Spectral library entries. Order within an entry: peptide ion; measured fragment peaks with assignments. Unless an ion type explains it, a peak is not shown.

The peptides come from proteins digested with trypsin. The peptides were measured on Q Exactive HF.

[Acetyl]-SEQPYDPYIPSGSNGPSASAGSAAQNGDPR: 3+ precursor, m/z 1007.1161
129.066  4 = int AG
130.050  8 = b1
136.076  8 = imm Y
155.081  3 = int GP
175.119  9 = y1
185.092  3 = int PS
212.103  2 = int ASA-H2O
213.087  3 = int DP
226.118  2 = int QP
230.114  9 = int ASA
233.129  13 = int PY-CO
240.098  14 = int EQ-H2O
241.081  15 = b2-H2O
254.160  2 = y2-H2O
255.145  4 = y2-NH3
258.109  8 = int EQ
259.092  2 = b2
261.123  18 = int PY
272.172  100 = y2
287.135  3 = int ASAG
369.138  4 = b3-H2O
374.208  5 = int PYI
376.150  44 = int PYD
387.151  6 = b3
500.207  2 = int PSGSNG
558.262  2 = y5
636.264  6 = int PYDPY
686.312  2 = y6
749.345  4 = int PYDPYI
757.350  5 = y7
915.424  2 = y9
972.441  6 = y10
1043.486  5 = y11
1130.503  6 = y12
1201.551  3 = y13
1385.614  3 = y15
1884.837  3 = y21
P(correct): 0.99

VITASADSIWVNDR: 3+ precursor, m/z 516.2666
145.097  24 = int TA-CO
158.093  15 = y1-NH3
159.076  19 = int AS
159.092  96 = imm W
173.092  21 = int TA
173.129  7 = int SI-CO
175.119  89 = y1
185.164  73 = a2
187.144  31 = int IT-CO
201.122  7 = int SI
213.160  22 = b2
214.118  7 = int VN
215.140  12 = int IT
274.104  13 = int SAD
290.149  10 = y2
296.197  14 = b3-H2O
314.207  7 = b3
387.164  21 = y3-NH3
404.189  40 = y3
486.227  8 = y4-NH3
503.257  81 = y4
672.312  10 = y5-NH3
689.337  100 = y5
802.420  7 = y6
889.454  13 = y7
P(correct): 0.99

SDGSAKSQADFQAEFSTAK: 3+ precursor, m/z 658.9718
120.081  77 = imm F
129.102  100 = y1-H2O
130.086  13 = y1-NH3
147.113  18 = y1
175.072  15 = a2
200.139  9 = y2-H2O
201.124  6 = y2-NH3
203.067  19 = b2
216.098  12 = int GSA
218.150  13 = y2
319.198  9 = y3
400.146  6 = b5-H2O
406.229  16 = y4
553.303  17 = y5
682.341  13 = y6
753.379  23 = y7
864.406  10 = y8-NH3
881.430  7 = y8
947.402  15 = b10
P(correct): 0.99

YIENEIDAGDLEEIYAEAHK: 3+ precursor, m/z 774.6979
129.102  10 = y1-H2O
136.076  100 = imm Y
209.104  11 = int AH
215.138  13 = int IE-CO
226.082  19 = int EN-H2O
229.118  8 = int ID
243.135  16 = int IE
244.093  37 = int EN
249.160  80 = a2
266.161  15 = y2-H2O
277.154  17 = b2
284.172  22 = y2
355.124  14 = int ENE-H2O
355.208  14 = y3
357.177  12 = int IEN
359.120  9 = int DAGD
373.137  16 = int ENE
484.244  9 = y4
555.289  25 = y5
649.290  10 = b5
718.351  41 = y6
831.425  14 = y7
960.476  14 = y8
1374.652  8 = y12
P(correct): 0.99